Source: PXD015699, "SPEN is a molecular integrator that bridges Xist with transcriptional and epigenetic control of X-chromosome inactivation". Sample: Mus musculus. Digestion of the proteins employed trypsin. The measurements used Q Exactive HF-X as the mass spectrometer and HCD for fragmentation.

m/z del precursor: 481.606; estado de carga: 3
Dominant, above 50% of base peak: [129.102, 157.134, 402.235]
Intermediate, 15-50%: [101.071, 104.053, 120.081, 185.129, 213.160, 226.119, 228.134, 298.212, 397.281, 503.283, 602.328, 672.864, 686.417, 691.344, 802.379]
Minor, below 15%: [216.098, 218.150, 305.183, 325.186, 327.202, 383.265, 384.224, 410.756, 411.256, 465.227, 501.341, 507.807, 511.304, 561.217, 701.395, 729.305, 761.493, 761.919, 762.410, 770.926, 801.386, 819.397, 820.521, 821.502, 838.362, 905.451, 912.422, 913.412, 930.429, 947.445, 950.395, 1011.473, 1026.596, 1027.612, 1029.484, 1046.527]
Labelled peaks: 218.150 [y2], 305.183 [y3], 402.235 [y4], 503.283 [y5], 691.344 [y7], 819.397 [y8], 1046.527 [y10], 185.129 [b2], 298.212 [b3], 397.281 [b4], 129.102 [y1-H2O], 384.224 [y4-H2O], 801.386 [y8-H2O], 802.379 [y8-NH3], 930.429 [y9-NH3], 465.227 [y9-H2O^2], 157.134 [a2], 213.160 [internal IV], 228.134 [internal VQ], 327.202 [internal VVQ], 101.071 [immonium Q], 104.053 [immonium M]
Interpretation: ALIVVQQGMTPSAK
Assignment confidence: 0.99
Mods: none | Elemental formula: C63H111N17O19S | Backbone bonds with an ion: 9 of 13 | Source protein: DNA-directed RNA polymerases I, II, and III subunit RPABC1 (Polr2e, Q80UW8) | Organism: Mus musculus | Order not shown by the fragments: A1-L2, V5-Q6, G8-M9, A13-K14